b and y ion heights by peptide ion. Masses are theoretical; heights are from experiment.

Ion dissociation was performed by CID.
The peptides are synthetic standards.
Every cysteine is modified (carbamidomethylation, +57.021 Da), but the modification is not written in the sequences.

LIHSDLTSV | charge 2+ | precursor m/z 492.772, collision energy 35
205.118 589 y(2)
227.175 20 b(2)
306.166 120 y(3)
364.234 50 b(3)
390.716 40 b(7) 2+
419.250 30 y(4)
434.232 679 b(8) 2+
451.266 50 b(4)
566.293 50 b(5)
621.309 20 y(6)
679.377 310 b(6)
758.368 30 y(7)
780.425 999 b(7)
867.457 420 b(8)

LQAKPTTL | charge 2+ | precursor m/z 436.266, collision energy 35
132.102 20 y(1)
233.150 30 y(2)
242.150 430 b(2)
313.187 90 b(3)
370.719 160 b(7) 2+
379.724 100 y(7) 2+
431.250 10 y(4)
559.345 110 y(5)
630.382 999 y(6)
639.382 40 b(6)
740.430 90 b(7)
758.441 30 y(7)

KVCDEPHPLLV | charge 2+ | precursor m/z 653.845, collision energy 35
231.170 30 y(2)
433.695 120 b(7) 2+
441.307 200 y(4)
482.221 80 b(8) 2+
503.228 160 b(4)
538.763 440 b(9) 2+
578.366 30 y(5)
589.797 20 y(10) 2+
595.305 999 b(10) 2+
632.271 160 b(5)
675.419 160 y(6)
729.324 20 b(6)
804.461 80 y(7)
866.383 500 b(7)
919.488 30 y(8)
963.435 10 b(8)
1076.519 20 b(9)
1079.519 90 y(9)
1178.587 70 y(10)

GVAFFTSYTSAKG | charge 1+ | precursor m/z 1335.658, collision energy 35
623.319 151 b(6)
626.314 256 y(6)
710.351 70 b(7)
713.346 163 y(7)
814.394 999 y(8)
873.414 256 b(8)
961.463 569 y(9)
974.462 302 b(9)
1061.494 256 b(10)
1108.531 395 y(10)
1132.531 534 b(11)
1179.568 534 y(11)
1260.626 581 b(12)
1278.636 174 y(12)

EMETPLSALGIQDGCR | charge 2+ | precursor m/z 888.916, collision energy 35
335.150 10 y(2)
390.133 40 b(3)
392.171 140 y(3)
491.181 90 b(4)
495.245 10 y(9) 2+
507.198 160 y(4)
588.233 20 b(5)
595.303 20 y(11) 2+
635.257 589 y(5)
643.830 410 y(12) 2+
694.354 250 y(13) 2+
701.317 100 b(6)
748.341 170 y(6)
758.875 330 y(14) 2+
788.349 80 b(7)
805.362 999 y(7)
824.395 100 y(15) 2+
859.387 220 b(8)
918.446 450 y(8)
972.471 340 b(9)
989.483 280 y(9)
1029.492 100 b(10)
1076.515 420 y(10)
1142.576 230 b(11)
1189.599 40 y(11)
1270.635 80 b(12)
1286.652 719 y(12)
1385.662 50 b(13)
1387.700 120 y(13)
1516.742 20 y(14)
1602.714 40 b(15)

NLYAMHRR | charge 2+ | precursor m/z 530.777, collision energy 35
175.119 666 y(1)
228.134 333 b(2)
300.163 222 y(4) 2+
331.220 166 y(2)
335.682 166 y(5) 2+
365.671 444 b(6) 2+
391.198 500 b(3)
417.214 999 y(6) 2+
443.721 444 b(7) 2+
462.235 333 b(4)
468.279 222 y(3)
473.756 555 y(7) 2+
593.275 111 b(5)
599.319 111 y(4)
670.357 333 y(5)
730.334 389 b(6)
833.420 222 y(6)
886.435 888 b(7)

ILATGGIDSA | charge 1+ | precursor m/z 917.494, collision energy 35
298.213 30 b(3)
399.260 61 b(4)
456.282 71 b(5)
462.219 131 y(5)
513.303 414 b(6)
519.241 353 y(6)
620.289 999 y(7)
626.387 747 b(7)
691.326 959 y(8)
741.414 949 b(8)
804.410 71 y(9)
828.446 888 b(9)